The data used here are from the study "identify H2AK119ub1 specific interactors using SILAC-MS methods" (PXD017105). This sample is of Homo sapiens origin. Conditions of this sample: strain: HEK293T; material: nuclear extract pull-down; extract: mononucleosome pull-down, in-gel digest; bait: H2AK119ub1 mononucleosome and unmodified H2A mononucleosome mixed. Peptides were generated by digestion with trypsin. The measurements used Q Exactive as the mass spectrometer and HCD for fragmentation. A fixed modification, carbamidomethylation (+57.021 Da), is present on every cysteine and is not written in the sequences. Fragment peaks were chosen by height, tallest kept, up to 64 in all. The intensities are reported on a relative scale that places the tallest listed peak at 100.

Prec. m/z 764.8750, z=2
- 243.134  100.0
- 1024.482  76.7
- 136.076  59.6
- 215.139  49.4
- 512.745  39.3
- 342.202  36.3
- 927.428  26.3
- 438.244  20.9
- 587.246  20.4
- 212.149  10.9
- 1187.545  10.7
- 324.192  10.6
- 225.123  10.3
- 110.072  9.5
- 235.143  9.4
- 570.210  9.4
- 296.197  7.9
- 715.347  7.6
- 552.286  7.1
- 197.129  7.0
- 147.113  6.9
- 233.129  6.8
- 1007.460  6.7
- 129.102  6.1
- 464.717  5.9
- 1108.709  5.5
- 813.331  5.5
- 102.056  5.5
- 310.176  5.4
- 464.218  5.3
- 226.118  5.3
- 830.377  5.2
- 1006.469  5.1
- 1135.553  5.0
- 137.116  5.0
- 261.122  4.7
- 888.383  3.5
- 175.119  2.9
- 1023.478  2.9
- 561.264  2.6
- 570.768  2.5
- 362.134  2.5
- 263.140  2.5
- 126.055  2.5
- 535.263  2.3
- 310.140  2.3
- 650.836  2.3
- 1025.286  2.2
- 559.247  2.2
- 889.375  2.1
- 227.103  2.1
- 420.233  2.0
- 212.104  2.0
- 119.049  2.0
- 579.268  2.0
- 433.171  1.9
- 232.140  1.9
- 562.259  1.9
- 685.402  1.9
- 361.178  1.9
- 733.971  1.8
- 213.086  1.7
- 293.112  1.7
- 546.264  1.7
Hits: {"ELVYPPDYNPEGK[Label:13C(6)15N(2)]": "high"}
Formula: C64[13C]6H101N13[15N]2O23
Explained intensity: 82%
Bond coverage: 9 of 12
Protein match: X-ray repair cross-complementing protein 6 (XRCC6, P12956)
Residues: 527-539
Species: Homo sapiens
Order taken from the database: E1-L2, P10-E11, G12-K13
Labelled peaks: 102.056 (a1) | 136.076 (Imm-Y) | 137.116 (y1-H2O) | 212.104 (internal-NP) | 212.149 (y2) | 213.086 (internal-PD) | 215.139 (a2) | 225.123 (b2-H2O) | 227.103 (internal-PE) | 233.129 (internal-YP-CO) | 235.143 (internal-VY-CO) | 243.134 (b2) | 261.122 (internal-YP) | 263.140 (internal-VY) | 310.140 (internal-PPD) | 324.192 (b3-H2O) | 342.202 (b3) | 420.233 (y4-H2O) | 438.244 (y4) | 464.218 (y8 2+) | 464.717 (y8 2+ iso1) | 512.745 (y9 2+) | 535.263 (y5-NH3) | 552.286 (y5) | 587.246 (internal-PPDYN) | 715.347 (y6) | 830.377 (y7) | 927.428 (y8) | 1006.469 (y9-H2O) | 1007.460 (y9-NH3) | 1024.482 (y9) | 1187.545 (y10)